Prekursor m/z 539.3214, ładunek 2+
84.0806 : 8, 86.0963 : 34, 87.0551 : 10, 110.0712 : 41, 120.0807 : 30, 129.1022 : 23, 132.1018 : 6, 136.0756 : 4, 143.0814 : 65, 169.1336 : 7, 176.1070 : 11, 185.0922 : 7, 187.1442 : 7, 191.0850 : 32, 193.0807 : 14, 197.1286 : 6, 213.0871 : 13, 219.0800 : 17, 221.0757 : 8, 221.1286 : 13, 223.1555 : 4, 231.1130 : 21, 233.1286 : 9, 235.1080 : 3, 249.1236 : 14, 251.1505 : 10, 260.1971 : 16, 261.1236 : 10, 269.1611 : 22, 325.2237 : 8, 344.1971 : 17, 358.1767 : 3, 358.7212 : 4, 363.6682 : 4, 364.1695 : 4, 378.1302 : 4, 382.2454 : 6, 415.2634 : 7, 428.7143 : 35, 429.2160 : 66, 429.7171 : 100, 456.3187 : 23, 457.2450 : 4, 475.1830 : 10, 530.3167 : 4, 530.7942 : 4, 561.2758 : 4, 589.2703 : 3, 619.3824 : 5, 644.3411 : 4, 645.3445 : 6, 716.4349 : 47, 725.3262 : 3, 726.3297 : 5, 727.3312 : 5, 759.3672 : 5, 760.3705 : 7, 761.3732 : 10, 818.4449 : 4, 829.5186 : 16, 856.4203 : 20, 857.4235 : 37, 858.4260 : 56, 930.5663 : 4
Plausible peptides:
1. FTLPYPVKI (almost certain, 99%)
Mods: none | Calculated monoisotopic mass: 1076.6270 Da | Explained intensity: 29% | Bonds covered: 7 of 8 | Protein: Very-long-chain (3R)-3-hydroxyacyl-CoA dehydratase 3 (HACD3, Q9P035) | Residues: 312-320 | Measured neutral mass: 1076.628 Da | Order not fixed by the main ion series: P6-V7
Peaks accounted for: Imm-K-17 = 84.0806 | Imm-L/I = 86.0963 | Imm-F = 120.0807 | y1 = 132.1018 | Imm-Y = 136.0756 | a2 = 221.1286 | b2-18 = 231.1130 | b2 = 249.1236 | y2 = 260.1971 | int(PVK) = 325.2237 | b3-18 = 344.1971 | int(PYP) = 358.1767 | y6^2+ = 358.7212 | y7^2+ = 415.2634 | y4 = 456.3187 | int(PYPV) = 457.2450 | precursor-18^2+ = 530.3167 | y5 = 619.3824 | y6 = 716.4349 | b7 = 818.4449 | y7 = 829.5186 | y8 = 930.5663

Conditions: The origin of the sample is Homo sapiens. Sample conditions: run type: fraction series; strain: SK-N-MC expressing HLA-A*02:01; material: cells; health: Ewing sarcoma; treatment: interferon gamma; dose: 100 IU/mL; time: 24 h; extract: HLA class I peptides (bb7.2 immunoprecipitation); fraction: 1. The workflow contained no protease digestion step. The instrument was Orbitrap Fusion, and the fragmentation method was HCD.